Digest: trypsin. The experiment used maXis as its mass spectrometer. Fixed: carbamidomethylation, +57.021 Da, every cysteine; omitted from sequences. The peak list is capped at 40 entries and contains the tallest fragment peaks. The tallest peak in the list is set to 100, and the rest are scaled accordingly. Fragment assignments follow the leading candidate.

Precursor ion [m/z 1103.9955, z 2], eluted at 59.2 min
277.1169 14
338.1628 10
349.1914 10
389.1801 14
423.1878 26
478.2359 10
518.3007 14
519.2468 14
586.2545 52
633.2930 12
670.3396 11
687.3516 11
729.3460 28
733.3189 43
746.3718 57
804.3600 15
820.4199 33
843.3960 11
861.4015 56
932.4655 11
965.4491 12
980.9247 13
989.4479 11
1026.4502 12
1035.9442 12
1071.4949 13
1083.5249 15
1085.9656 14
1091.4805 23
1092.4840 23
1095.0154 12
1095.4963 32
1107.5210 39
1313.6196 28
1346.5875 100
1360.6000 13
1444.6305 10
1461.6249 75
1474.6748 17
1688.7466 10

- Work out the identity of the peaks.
  1346.5875 = y12, 1461.6249 = y13, 746.3718 = b6, 861.4015 = b7, 586.2545 = y4, 733.3189 = y5, 1095.4963 = parent-NH3++, 729.3460 = b6-NH3, 423.1878 = y3, 1092.4840 = y9 isotope, 1091.4805 = y9, 1474.6748 = b14, 804.3600 = y6, 519.2468 = b4, 277.1169 = b2, 633.2930 = b5, 843.3960 = b7-H2O, 1688.7466 = y15

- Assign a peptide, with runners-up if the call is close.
  EFLENIDPASSEAAFYEM[+15.9949]K (confidence 99%)

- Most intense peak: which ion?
  m/z 1346.5875 is due to y12, that is, the last 12 residues (PASSEAAFYEMK), charge 1+.

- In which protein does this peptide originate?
  rRNA processing protein-like protein (C24_LOCUS26261, A0A5S9YGQ0), residues 368 to 386 (other genes whose proteins hold it: 2).

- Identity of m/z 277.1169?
  The m/z 277.1169 peak is b2, meaning the first 2 residues (EF), charge 1+.